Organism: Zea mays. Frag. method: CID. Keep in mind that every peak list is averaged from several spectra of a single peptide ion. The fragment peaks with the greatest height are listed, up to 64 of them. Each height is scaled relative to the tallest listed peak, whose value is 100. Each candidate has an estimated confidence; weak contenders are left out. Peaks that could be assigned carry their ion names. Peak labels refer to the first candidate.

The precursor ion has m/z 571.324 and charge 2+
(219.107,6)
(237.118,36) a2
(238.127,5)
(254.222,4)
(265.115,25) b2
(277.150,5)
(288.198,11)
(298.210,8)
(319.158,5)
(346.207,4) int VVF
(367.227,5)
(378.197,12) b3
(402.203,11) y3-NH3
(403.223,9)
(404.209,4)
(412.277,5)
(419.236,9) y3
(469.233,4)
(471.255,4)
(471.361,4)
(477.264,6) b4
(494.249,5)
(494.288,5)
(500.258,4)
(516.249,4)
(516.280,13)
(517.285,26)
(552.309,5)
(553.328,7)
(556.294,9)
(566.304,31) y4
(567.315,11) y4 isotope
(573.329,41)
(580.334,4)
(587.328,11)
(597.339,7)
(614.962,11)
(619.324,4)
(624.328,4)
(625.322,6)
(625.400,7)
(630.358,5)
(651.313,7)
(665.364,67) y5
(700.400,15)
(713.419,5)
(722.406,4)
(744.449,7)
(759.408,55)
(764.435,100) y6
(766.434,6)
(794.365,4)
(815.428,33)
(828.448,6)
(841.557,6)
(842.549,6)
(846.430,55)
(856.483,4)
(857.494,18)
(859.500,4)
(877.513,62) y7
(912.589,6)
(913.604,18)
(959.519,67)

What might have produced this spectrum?
- TYIVVFFPR | 0.99

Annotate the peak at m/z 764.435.
m/z 764.435 is labelled y6, which refers to the last 6 residues (VVFFPR), charge 1+.

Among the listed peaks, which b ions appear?
b2, b3 and b4.